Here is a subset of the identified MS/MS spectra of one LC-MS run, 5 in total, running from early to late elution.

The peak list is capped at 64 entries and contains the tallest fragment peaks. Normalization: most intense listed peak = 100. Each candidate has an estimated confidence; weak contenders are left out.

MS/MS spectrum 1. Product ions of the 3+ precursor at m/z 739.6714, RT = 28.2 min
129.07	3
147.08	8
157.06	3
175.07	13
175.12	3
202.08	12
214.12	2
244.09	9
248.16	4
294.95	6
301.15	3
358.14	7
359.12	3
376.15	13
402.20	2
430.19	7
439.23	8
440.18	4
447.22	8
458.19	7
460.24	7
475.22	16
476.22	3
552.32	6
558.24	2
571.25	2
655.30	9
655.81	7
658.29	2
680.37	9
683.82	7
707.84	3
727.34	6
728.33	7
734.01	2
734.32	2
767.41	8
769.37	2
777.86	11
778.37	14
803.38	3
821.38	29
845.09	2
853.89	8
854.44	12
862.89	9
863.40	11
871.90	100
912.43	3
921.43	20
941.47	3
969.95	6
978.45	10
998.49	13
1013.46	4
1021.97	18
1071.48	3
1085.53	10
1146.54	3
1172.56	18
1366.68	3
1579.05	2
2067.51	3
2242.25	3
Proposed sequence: SSSNVTSTSGHSSGSSSGAITYR
Probability correct: 99%
Elemental formula: C87H141N29O39; Precursor error: -0.8 ppm; Matched intensity: 79%
Fragment matches:
129.07	3 (GA internal)
147.08	8 (a2)
157.06	3 (b2-18)
175.07	13 (b2)
175.12	3 (y1)
202.08	12 (SN internal)
214.12	2 (NV internal)
244.09	9 (b3-18)
248.16	4 (none)
294.95	6 (none)
301.15	3 (SNV internal)
358.14	7 (b4-18)
359.12	3 (b4-17)
376.15	13 (b4)
402.20	2 (SNVT internal)
430.19	7 (none)
439.23	8 (y3)
440.18	4 (none)
447.22	8 (a5)
458.19	7 (b5-17)
460.24	7 (none)
475.22	16 (b5)
476.22	3 (none)
552.32	6 (y4)
558.24	2 (b12-17(2+))
571.25	2 (none)
655.30	9 (none)
655.81	7 (none)
658.29	2 (none)
680.37	9 (y6)
683.82	7 (y14(2+))
707.84	3 (none)
727.34	6 (y15(2+))
728.33	7 (none)
734.01	2 (none)
734.32	2 (none)
767.41	8 (y7)
769.37	2 (none)
777.86	11 (y16(2+))
778.37	14 (y16(2+) 13C)
803.38	3 (none)
821.38	29 (y17(2+))
845.09	2 (none)
853.89	8 (none)
854.44	12 (y8)
862.89	9 (y18-18(2+))
863.40	11 (y18-17(2+))
871.90	100 (y18(2+))
912.43	3 (y19-18(2+))
921.43	20 (y19(2+))
941.47	3 (y9)
969.95	6 (y20-17(2+))
978.45	10 (y20(2+))
998.49	13 (y10)
1013.46	4 (y21-17(2+))
1021.97	18 (none)
1071.48	3 (none)
1085.53	10 (y11)
1146.54	3 (none)
1172.56	18 (y12)
1366.68	3 (none)
1579.05	2 (none)
2067.51	3 (none)
2242.25	3 (none)

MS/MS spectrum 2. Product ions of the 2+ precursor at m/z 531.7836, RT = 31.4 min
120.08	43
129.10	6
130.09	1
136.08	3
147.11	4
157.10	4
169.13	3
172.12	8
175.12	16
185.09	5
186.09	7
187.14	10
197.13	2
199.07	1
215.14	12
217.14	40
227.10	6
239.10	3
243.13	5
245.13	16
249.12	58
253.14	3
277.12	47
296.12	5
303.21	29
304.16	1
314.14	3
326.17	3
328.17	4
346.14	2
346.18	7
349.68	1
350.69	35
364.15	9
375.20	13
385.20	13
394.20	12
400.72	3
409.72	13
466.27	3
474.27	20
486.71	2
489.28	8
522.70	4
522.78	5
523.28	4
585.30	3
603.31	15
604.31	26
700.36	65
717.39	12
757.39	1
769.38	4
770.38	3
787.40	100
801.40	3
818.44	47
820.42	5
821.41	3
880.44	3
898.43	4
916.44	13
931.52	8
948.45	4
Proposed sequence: MLTIDADKR
Probability correct: 99%
Elemental formula: C44H79N13O15S; Precursor error: -1.2 ppm; Matched intensity: 44%
Fragment matches:
120.08	43 (none)
129.10	6 (none)
130.09	1 (none)
136.08	3 (none)
147.11	4 (none)
157.10	4 (none)
169.13	3 (none)
172.12	8 (none)
175.12	16 (y1)
185.09	5 (none)
186.09	7 (none)
187.14	10 (LT-28 internal)
197.13	2 (LT-18 internal)
199.07	1 (none)
215.14	12 (LT internal)
217.14	40 (a2)
227.10	6 (none)
239.10	3 (none)
243.13	5 (none)
245.13	16 (b2)
249.12	58 (none)
253.14	3 (none)
277.12	47 (none)
296.12	5 (none)
303.21	29 (y2)
304.16	1 (none)
314.14	3 (none)
326.17	3 (none)
328.17	4 (b3-18)
346.14	2 (none)
346.18	7 (b3)
349.68	1 (none)
350.69	35 (y6-17(2+))
364.15	9 (none)
375.20	13 (none)
385.20	13 (none)
394.20	12 (none)
400.72	3 (y7-18(2+))
409.72	13 (y7(2+))
466.27	3 (y8(2+))
474.27	20 (none)
486.71	2 (none)
489.28	8 (y4)
522.70	4 (none)
522.78	5 (parent-18(2+))
523.28	4 (parent-17(2+))
585.30	3 (none)
603.31	15 (none)
604.31	26 (y5)
700.36	65 (y6-17)
717.39	12 (y6)
757.39	1 (none)
769.38	4 (none)
770.38	3 (none)
787.40	100 (none)
801.40	3 (none)
818.44	47 (y7)
820.42	5 (none)
821.41	3 (none)
880.44	3 (none)
898.43	4 (none)
916.44	13 (none)
931.52	8 (y8)
948.45	4 (none)

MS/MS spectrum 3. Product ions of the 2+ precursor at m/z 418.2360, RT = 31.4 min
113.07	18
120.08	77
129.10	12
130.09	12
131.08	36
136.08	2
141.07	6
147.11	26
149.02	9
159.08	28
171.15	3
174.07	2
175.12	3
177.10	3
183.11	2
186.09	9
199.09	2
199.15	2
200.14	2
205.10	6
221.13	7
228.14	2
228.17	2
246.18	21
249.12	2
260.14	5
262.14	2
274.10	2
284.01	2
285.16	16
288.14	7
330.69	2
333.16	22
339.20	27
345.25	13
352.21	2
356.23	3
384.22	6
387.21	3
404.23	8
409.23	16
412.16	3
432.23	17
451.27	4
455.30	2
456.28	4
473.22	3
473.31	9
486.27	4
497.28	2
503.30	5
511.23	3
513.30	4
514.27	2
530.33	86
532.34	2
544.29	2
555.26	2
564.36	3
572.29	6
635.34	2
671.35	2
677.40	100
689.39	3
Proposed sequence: GTFGQVVK
Probability correct: 99%
Elemental formula: C38H62N10O11; Precursor error: -3.0 ppm; Matched intensity: 86%
Fragment matches:
113.07	18 (none)
120.08	77 (imm F)
129.10	12 (y1-18)
130.09	12 (y1-17)
131.08	36 (a2)
136.08	2 (none)
141.07	6 (b2-18)
147.11	26 (y1)
149.02	9 (none)
159.08	28 (b2)
171.15	3 (VV-28 internal)
174.07	2 (none)
175.12	3 (none)
177.10	3 (FG-28 internal)
183.11	2 (none)
186.09	9 (GQ internal)
199.09	2 (none)
199.15	2 (VV internal)
200.14	2 (QV-28 internal)
205.10	6 (FG internal)
221.13	7 (TF-28 internal)
228.14	2 (QV internal)
228.17	2 (y2-18)
246.18	21 (y2)
249.12	2 (TF internal)
260.14	5 (none)
262.14	2 (none)
274.10	2 (none)
284.01	2 (none)
285.16	16 (GQV internal)
288.14	7 (b3-18)
330.69	2 (y6-17(2+))
333.16	22 (FGQ internal)
339.20	27 (y6(2+))
345.25	13 (y3)
352.21	2 (none)
356.23	3 (none)
384.22	6 (GQVV internal)
387.21	3 (none)
404.23	8 (none)
409.23	16 (parent-18(2+))
412.16	3 (none)
432.23	17 (FGQV internal)
451.27	4 (none)
455.30	2 (y4-18)
456.28	4 (y4-17)
473.22	3 (b5-18)
473.31	9 (y4)
486.27	4 (none)
497.28	2 (none)
503.30	5 (none)
511.23	3 (none)
513.30	4 (y5-17)
514.27	2 (none)
530.33	86 (y5)
532.34	2 (none)
544.29	2 (none)
555.26	2 (none)
564.36	3 (none)
572.29	6 (b6-18)
635.34	2 (none)
671.35	2 (b7-18)
677.40	100 (y6)
689.39	3 (none)

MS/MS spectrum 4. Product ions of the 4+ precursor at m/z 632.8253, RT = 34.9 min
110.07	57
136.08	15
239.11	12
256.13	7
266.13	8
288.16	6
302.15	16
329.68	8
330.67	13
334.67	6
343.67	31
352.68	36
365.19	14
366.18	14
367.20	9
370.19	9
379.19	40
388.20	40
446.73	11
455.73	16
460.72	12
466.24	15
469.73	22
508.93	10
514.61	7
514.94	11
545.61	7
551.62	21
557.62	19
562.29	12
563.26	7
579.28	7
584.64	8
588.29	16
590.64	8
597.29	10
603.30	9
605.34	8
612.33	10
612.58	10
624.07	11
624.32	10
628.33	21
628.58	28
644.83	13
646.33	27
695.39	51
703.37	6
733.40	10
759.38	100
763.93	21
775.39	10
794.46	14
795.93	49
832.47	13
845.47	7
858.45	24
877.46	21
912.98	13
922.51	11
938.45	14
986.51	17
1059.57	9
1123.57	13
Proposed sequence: HTVQHTAYPASIVHQVPVSM[+15.9949]GPR
Probability correct: 99%
Elemental formula: C111H174N34O32S; Precursor error: -1.3 ppm; Matched intensity: 77%
Fragment matches:
110.07	57 (imm H)
136.08	15 (imm Y)
239.11	12 (b2)
256.13	7 (PAS internal)
266.13	8 (QH internal)
288.16	6 (none)
302.15	16 (b5(2+))
329.68	8 (none)
330.67	13 (none)
334.67	6 (none)
343.67	31 (b6-18(2+))
352.68	36 (b6(2+))
365.19	14 (VQH internal)
366.18	14 (none)
367.20	9 (none)
370.19	9 (none)
379.19	40 (b7-18(2+))
388.20	40 (b7(2+))
446.73	11 (none)
455.73	16 (none)
460.72	12 (b8-18(2+))
466.24	15 (b4)
469.73	22 (b8(2+))
508.93	10 (none)
514.61	7 (none)
514.94	11 (b14(3+))
545.61	7 (none)
551.62	21 (none)
557.62	19 (b15(3+))
562.29	12 (y10(2+))
563.26	7 (y5)
579.28	7 (none)
584.64	8 (none)
588.29	16 (b11-18(2+))
590.64	8 (b16(3+))
597.29	10 (b11(2+))
603.30	9 (b5)
605.34	8 (PASIVH internal)
612.33	10 (none)
612.58	10 (none)
624.07	11 (none)
624.32	10 (none)
628.33	21 (parent-18(4+))
628.58	28 (parent-17(4+))
644.83	13 (b12-18(2+))
646.33	27 (none)
695.39	51 (y7-64)
703.37	6 (b13(2+))
733.40	10 (none)
759.38	100 (y7)
763.93	21 (y15-64(2+))
775.39	10 (b7)
794.46	14 (y8-64)
795.93	49 (y15(2+))
832.47	13 (none)
845.47	7 (none)
858.45	24 (y8)
877.46	21 (y16(2+))
912.98	13 (y17(2+))
922.51	11 (y9-64)
938.45	14 (b8)
986.51	17 (y9)
1059.57	9 (y10-64)
1123.57	13 (y10)

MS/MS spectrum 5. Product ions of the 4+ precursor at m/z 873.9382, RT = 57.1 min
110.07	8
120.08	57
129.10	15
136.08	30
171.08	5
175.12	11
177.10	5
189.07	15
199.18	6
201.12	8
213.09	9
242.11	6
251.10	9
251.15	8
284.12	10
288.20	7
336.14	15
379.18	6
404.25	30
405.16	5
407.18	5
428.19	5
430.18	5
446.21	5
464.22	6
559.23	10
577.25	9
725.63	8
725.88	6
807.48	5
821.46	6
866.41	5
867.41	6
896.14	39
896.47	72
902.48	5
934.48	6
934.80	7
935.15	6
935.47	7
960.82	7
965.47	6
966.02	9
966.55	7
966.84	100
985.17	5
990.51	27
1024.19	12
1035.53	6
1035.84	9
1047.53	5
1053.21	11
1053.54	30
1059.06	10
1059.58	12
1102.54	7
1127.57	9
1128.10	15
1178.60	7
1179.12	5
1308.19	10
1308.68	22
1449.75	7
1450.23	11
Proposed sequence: MGFSTAPDAPYTHWKQTVFYLEDYLTVRR
Probability correct: 90%
Elemental formula: C162H234N40O45S; Precursor error: +7.6 ppm; Matched intensity: 69%
Fragment matches:
110.07	8 (imm H)
120.08	57 (imm F)
129.10	15 (none)
136.08	30 (imm Y)
171.08	5 (none)
175.12	11 (y1)
177.10	5 (none)
189.07	15 (b2)
199.18	6 (none)
201.12	8 (TV internal)
213.09	9 (PD internal)
242.11	6 (none)
251.10	9 (none)
251.15	8 (none)
284.12	10 (APD internal)
288.20	7 (none)
336.14	15 (b3)
379.18	6 (none)
404.25	30 (y6(2+))
405.16	5 (b4-18)
407.18	5 (none)
428.19	5 (none)
430.18	5 (none)
446.21	5 (none)
464.22	6 (none)
559.23	10 (none)
577.25	9 (b6-18)
725.63	8 (none)
725.88	6 (none)
807.48	5 (y6)
821.46	6 (none)
866.41	5 (none)
867.41	6 (none)
896.14	39 (y21(3+))
896.47	72 (y21(3+) 13C)
902.48	5 (none)
934.48	6 (y22(3+))
934.80	7 (none)
935.15	6 (none)
935.47	7 (none)
960.82	7 (none)
965.47	6 (none)
966.02	9 (y15(2+))
966.55	7 (none)
966.84	100 (y23(3+))
985.17	5 (none)
990.51	27 (y24(3+))
1024.19	12 (y25(3+))
1035.53	6 (none)
1035.84	9 (none)
1047.53	5 (none)
1053.21	11 (y26(3+))
1053.54	30 (y26(3+) 13C)
1059.06	10 (y16(2+))
1059.58	12 (none)
1102.54	7 (none)
1127.57	9 (y17(2+))
1128.10	15 (none)
1178.60	7 (none)
1179.12	5 (none)
1308.19	10 (y20(2+))
1308.68	22 (y20(2+) 13C)
1449.75	7 (y23(2+))
1450.23	11 (none)

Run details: Taxon: Homo sapiens. Digested with trypsin. For these spectra the fragmentation method was HCD.